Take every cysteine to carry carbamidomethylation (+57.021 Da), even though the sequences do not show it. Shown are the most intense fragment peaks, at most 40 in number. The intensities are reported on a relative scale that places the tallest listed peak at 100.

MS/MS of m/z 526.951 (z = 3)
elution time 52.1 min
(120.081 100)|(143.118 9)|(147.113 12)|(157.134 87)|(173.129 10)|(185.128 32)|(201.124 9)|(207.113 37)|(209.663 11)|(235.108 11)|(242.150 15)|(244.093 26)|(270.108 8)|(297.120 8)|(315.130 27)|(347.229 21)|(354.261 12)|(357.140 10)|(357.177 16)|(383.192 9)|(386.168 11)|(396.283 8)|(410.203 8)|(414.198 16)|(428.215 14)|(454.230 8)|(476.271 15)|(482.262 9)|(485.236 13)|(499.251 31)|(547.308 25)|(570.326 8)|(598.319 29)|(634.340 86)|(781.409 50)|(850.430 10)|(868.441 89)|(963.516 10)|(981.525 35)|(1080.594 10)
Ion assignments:
147.113 y1 +K
347.229 y3 +SI
476.271 y4 +E
547.308 y5 +A
634.340 y6 +S
781.409 y7 +F
868.441 y8 +S
981.525 y9 +L
1080.594 y10 +V
185.128 b2 +AL
242.150 b3 +G
357.177 b4 +D
428.215 b5 +A
499.251 b6 +A
598.319 b7 +V
850.430 y8-H2O
963.516 y9-H2O
482.262 y9-H2O++
410.203 b5-H2O
157.134 a2
570.326 a7
173.129 int(LS-CO)
201.124 int(LS)
207.113 int(SF-CO)
235.108 int(SF)
244.093 int(GDA)
315.130 int(GDAA)
120.081 F immonium
Proposed peptide: ALGDAAVLSFSAESIK
How sure: confident, 99%
Other contenders: n/a
Chemical formula: C70H115N17O24
Matched intensity: 87%
Cleavages seen: 13 of 15
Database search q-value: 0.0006
Taxon: Cupriavidus necator
Neutral mass: 1577.831 Da

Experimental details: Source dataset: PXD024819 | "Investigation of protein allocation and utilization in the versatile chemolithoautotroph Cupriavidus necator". Sample source (organism): Cupriavidus necator H16. The sample: strain: H16 (DSM 428); genome: GCA_000009285.2; material: whole cells; setting: chemostat steady state; medium: minimal medium, ammonium limitation (fructose carbon source); dilution rate: 0.20 per hour. The peptides come from proteins digested with trypsin. The mass spectrometer used was Q Exactive HF, with HCD as the fragmentation method.